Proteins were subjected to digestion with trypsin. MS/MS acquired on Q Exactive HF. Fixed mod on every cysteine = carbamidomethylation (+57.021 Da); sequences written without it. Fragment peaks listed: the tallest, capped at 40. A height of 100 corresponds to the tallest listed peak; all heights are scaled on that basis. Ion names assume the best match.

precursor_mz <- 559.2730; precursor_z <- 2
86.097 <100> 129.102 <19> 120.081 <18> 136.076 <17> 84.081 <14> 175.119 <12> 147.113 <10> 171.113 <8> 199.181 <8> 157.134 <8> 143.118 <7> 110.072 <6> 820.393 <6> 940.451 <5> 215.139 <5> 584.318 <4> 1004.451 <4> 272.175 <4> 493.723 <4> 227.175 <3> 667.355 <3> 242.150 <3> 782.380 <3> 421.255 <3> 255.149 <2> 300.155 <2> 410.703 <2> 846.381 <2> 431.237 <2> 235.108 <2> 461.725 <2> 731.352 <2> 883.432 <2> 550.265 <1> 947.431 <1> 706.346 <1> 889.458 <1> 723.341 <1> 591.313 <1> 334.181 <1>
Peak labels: imm(L/I) 86.097; imm(F) 120.081; imm(Y) 136.076; a2 143.118; b2 171.113; y1 175.119; y3 421.255; y8-18^2+ 493.723; precursor-18^2+ 550.265; y4 584.318; y5-64 667.355; y5 731.352; y6-64 782.380; y6 846.381; y7-64 883.432; y8-64 940.451; y7 947.431; y8 1004.451
Likeliest peptide: IGTDM[+15.9949]YFVR
Estimated confidence: almost certain
Alternative assignments: -
Modified residues: oxidation on M5 | Molecular formula: C50H76N12O15S | Share of listed intensity explained: 66% | Cleavages seen: 7 of 8 | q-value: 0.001 | Measured neutral mass: 1116.531 Da